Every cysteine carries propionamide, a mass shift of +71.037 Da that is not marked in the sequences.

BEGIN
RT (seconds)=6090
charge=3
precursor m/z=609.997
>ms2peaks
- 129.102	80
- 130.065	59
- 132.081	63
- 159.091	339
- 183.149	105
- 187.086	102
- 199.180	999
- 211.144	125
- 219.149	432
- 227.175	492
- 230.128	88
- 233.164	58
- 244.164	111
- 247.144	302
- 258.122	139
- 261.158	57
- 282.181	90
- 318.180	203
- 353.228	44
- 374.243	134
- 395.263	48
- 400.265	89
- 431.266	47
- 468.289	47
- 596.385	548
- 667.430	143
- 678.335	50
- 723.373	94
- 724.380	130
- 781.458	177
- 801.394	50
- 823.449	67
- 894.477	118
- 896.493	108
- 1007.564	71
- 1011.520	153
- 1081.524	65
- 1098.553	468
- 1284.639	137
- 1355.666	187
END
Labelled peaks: y2 at 244.164, y3 at 400.265, y5 at 596.385, y6 at 667.430, y7 at 781.458, y8 at 896.493, y9 at 1011.520, y10 at 1098.553, y11 at 1284.639, y12 at 1355.666, y12^2 at 678.335, y14^2 at 801.394, b2 at 227.175, b3 at 374.243, y1-18 at 129.102, y10-17 at 1081.524, a2 at 199.180, FV-28 internal at 219.149, AW-28 internal at 230.128, IF-28 internal at 233.164, FV internal at 247.144, AW internal at 258.122, IF internal at 261.158, FVA internal at 318.180, PVR internal at 353.228, IFVA internal at 431.266, immonium W at 159.091
Shortlist:
1. LIFVAWSDDNAPVRPK, very high, 99%
Elemental formula: C85H130N22O23; Monoisotopic mass: 1826.9679 Da; Intensity explained: 84%; Bonds covered: 12 of 15; Protein: ADF-H domain-containing protein (PANT1444_LOCUS8595, A0A7S0HFZ0); Protein positions: 82-97; Neutral mass: 1826.969 Da

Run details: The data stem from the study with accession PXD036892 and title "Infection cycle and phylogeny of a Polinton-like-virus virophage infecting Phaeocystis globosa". Recorded for this sample: method: Q Exactive HF. Cleavage enzyme: trypsin. Note that fragmentation was by HCD.